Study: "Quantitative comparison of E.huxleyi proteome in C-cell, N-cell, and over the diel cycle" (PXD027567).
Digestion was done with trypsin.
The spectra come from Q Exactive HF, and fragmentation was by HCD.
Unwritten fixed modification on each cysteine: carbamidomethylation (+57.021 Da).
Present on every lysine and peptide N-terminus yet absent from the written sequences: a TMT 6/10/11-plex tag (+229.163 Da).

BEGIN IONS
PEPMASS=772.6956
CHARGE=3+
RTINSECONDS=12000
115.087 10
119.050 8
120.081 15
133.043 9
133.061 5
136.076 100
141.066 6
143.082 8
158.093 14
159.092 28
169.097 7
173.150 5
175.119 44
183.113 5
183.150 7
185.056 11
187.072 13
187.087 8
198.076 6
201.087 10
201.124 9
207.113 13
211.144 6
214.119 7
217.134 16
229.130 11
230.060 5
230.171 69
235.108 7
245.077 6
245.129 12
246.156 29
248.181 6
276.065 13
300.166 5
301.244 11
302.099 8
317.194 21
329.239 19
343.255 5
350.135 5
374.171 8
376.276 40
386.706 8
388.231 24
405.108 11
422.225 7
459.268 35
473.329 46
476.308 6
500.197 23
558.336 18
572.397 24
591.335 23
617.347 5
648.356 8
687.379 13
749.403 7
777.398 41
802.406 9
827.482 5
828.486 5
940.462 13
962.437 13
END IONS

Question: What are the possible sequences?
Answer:
* VFDGEYADDICDEVAAAAR | 0.99

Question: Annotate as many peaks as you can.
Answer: immonium Y = 136.08; tag ion = 230.17; y(1) = 175.12; b(5) = 777.40; y(5) = 459.27; y(2) = 246.16; y(4) = 388.23; b(3) = 591.34; y(3) = 317.19; b(1) = 329.24; y(6) = 558.34; immonium F = 120.08; y(1)-NH3 = 158.09; int(CD) = 276.07; b(6) = 940.46; y(9) = 962.44; int(YA-CO) = 207.11; y(7) = 687.38; int(GE) = 187.07; int(CDE) = 405.11; a(1) = 301.24; y(2)-NH3 = 229.13; int(AA-CO) = 115.09; immonium C(cam) = 133.04; y(8) = 802.41; int(DGE) = 302.10; int(AA) = 143.08; b(4) = 648.36; int(YA) = 235.11; a(5) = 749.40; int(AAA) = 214.12; b(2) = 476.31; int(DE) = 245.08; int(GEY) = 350.14; y(3)-NH3 = 300.17

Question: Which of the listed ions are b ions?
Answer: b1, b2, b3, b4, b5 and b6.

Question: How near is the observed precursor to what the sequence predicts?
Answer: The theoretical value, m/z 772.6932, yields a relative error of +3.1 ppm.

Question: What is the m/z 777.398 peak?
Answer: The peak at m/z 777.398 comes from b(5), that is, the first 5 residues (VFDGE), charge 1+.